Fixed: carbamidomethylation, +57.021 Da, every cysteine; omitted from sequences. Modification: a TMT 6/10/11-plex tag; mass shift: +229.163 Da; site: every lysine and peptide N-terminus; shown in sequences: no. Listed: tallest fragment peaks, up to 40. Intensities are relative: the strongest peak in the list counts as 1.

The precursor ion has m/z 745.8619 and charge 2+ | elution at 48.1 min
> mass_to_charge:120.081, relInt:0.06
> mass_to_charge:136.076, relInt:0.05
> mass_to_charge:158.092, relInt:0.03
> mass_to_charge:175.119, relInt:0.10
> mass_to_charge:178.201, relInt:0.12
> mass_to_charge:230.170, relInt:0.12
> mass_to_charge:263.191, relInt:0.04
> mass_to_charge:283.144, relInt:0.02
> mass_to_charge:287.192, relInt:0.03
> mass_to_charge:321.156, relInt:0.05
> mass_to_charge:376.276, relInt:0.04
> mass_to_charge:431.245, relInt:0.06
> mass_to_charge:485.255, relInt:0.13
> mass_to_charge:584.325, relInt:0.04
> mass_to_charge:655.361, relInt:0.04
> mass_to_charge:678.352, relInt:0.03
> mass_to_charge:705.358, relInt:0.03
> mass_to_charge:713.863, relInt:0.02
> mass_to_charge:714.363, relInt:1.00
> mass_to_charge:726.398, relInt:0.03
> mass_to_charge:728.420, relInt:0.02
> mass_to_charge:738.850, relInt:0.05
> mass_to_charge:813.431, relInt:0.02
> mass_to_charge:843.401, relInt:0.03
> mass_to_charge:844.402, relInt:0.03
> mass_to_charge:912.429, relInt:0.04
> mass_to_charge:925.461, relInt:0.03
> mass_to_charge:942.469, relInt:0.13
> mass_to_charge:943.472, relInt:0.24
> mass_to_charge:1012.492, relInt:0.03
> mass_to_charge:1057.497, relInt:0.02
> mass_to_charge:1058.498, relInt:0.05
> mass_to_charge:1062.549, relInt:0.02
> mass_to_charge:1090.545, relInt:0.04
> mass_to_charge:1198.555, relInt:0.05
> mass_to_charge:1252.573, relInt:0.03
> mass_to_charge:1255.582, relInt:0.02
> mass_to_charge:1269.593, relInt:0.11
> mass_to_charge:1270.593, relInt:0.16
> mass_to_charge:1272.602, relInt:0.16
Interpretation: GM[+15.9949]DVAASEFYR (0.99)
Modified residues: oxidation on M2
Molecular formula: C62[13C]4H100N15[15N]O21S
Monoisotopic mass: 1489.7074 Da
Error: +1.2 ppm
Bonds covered: 6 of 10
Neutral mass: 1489.709 Da
Stretches of unproven order: A5-E8, F9-Y10
Annotation: {"942.469": "y8", "485.255": "y3", "230.170": "cleaved tag", "175.119": "y1", "120.081": "imm(F)", "136.076": "imm(Y)", "321.156": "y2-NH3", "655.361": "b5-CH4SO", "584.325": "b4-CH4SO", "726.398": "b6-CH4SO", "843.401": "y7", "287.192": "b1", "158.092": "y1-NH3", "813.431": "b7-CH4SO", "1057.497": "y9", "713.863": "parent-CH4SO++"}

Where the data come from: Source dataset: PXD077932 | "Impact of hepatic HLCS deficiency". The sample was obtained from Mus musculus. Conditions of this sample: run type: fraction series; material: liver; genotype: Hlcs floxed; time: 24 h fasted; tmt mix: eGFP-injected control and iCre-injected Hlcs liver knockout; fraction: 24. For digestion, trypsin was used. MS instrument: Orbitrap Fusion Lumos | fragmentation: HCD.